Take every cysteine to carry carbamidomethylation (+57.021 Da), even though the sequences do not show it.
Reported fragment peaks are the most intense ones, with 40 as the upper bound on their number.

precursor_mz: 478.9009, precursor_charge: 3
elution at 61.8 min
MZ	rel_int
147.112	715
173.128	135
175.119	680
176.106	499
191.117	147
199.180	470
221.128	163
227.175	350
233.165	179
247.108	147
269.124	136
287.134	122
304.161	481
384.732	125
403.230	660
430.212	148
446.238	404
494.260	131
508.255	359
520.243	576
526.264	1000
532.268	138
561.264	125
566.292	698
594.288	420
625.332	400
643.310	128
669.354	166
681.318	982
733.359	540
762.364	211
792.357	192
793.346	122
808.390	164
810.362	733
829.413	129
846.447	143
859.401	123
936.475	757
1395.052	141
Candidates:
1. KGGPGEVEDYVER, probability 99%
Monoisotopic mass: 1433.6787 Da
Precursor error: +1.5 ppm
Intensity explained: 47%
Backbone bonds with an ion: 7 of 12
Protein match: Motility protein B (motB, Q6URI0)
Location: 89-101
Protein's organism: Bdellovibrio bacteriovorus
Observed mass: 1433.681 Da
Annotated peaks:
ion	m/z
y1	175.12
y2	304.16
y3	403.23
y4	566.29
y5	681.32
y6	810.36
b6	526.26
b7	625.33
y2-NH3	287.13
y6-H2O	792.36
y6-NH3	793.35
b6-H2O	508.26
int(GGPG)	269.12

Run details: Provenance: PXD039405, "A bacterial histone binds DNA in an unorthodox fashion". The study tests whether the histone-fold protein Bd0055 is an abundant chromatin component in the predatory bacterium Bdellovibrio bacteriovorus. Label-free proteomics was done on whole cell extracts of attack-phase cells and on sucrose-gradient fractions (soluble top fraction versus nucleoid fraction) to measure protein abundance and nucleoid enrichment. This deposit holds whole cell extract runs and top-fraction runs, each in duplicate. Experimental condition: organism: Bdellovibrio bacteriovorus; material: cells; extract: whole cell extract; method: Q Exactive, HCD, 120 min gradient. The proteins were cleaved with trypsin. Peptide fragmentation: HCD.